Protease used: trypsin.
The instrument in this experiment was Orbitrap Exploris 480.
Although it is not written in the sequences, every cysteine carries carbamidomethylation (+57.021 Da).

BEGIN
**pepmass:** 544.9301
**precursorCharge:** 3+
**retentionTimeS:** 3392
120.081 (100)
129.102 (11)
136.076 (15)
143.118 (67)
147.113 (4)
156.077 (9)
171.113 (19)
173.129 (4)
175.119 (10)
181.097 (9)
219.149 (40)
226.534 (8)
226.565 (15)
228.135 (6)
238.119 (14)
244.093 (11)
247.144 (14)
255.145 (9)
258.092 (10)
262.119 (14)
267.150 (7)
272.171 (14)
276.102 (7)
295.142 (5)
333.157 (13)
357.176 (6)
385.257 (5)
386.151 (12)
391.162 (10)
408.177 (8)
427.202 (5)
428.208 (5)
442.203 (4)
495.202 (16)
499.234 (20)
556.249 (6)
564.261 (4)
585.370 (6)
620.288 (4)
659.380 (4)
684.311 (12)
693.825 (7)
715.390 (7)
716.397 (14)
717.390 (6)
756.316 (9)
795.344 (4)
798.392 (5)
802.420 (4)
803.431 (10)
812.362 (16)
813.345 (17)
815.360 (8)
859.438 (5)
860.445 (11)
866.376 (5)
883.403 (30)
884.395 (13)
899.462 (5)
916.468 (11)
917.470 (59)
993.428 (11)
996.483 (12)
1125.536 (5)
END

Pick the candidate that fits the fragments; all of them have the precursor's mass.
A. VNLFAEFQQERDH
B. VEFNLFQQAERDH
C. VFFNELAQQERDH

C
Matched b and y ions by option: 5 for A, 5 for B and 12 for C.

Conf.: 0.99
Peak annotations: 156.077 y1, 427.202 y3, 556.249 y4, 684.311 y5, 812.362 y6, 883.403 y7, 442.203 y7^2+, 996.483 y8, 1125.536 y9, 620.288 y10^2+, 693.825 y11^2+, 247.144 b2, 795.344 y6-NH3, 866.376 y7-NH3, 219.149 a2, 357.176 internal NEL, 391.162 internal FNE, 120.081 imm F